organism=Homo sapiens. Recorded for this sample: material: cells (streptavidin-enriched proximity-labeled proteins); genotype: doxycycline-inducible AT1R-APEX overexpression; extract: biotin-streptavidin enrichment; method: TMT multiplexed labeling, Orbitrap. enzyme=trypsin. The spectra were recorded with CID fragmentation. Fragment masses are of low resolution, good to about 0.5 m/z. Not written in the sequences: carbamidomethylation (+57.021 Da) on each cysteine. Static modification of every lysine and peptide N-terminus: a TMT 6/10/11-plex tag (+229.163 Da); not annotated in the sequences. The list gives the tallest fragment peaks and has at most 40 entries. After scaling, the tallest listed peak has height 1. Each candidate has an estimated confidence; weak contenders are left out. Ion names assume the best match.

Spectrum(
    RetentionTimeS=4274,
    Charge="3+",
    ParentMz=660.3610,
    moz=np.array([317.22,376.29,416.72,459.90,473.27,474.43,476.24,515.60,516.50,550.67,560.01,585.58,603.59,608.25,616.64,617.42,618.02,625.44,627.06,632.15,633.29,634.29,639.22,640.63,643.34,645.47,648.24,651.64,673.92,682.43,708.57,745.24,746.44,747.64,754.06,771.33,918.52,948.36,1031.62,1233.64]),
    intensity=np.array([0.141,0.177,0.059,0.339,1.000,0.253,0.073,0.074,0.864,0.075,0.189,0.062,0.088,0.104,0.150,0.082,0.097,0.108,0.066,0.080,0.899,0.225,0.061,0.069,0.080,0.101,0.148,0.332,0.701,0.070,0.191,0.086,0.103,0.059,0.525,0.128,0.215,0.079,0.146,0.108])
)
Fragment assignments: {"376.29": "y1 +K", "473.27": "y2 +P", "633.29": "y3 +C", "317.22": "y3++", "746.44": "y4 +I", "948.36": "y6 +SD", "643.34": "b5", "771.33": "b6 +Q", "918.52": "b7 +F", "459.90": "b7++", "1031.62": "b8 +I", "516.50": "b8++", "560.01": "b9++ +S", "1233.64": "b10 +D", "673.92": "b11++ +I", "754.06": "b12++ +C", "625.44": "b5-H2O", "550.67": "b9-H2O++", "608.25": "b10-H2O++", "474.43": "y2 iso1", "634.29": "y3 iso1", "747.64": "y4 iso1"}
Sequence: AGGVEQFISDICPK
Reliability: 99%
Chemical formula: C82[13C]8H145N19[15N]2O26S | Calculated monoisotopic mass: 1978.0599 Da | Precursor error: +0.6 ppm | Intensity explained: 78% | Backbone bonds with an ion: 9 of 13 | Protein match: CD9 antigen (CD9, P21926) | Location: 156-169 | Taxon: Homo sapiens | Precursor neutral mass: 1978.061 Da | Residues whose order the peaks leave open: A1-E5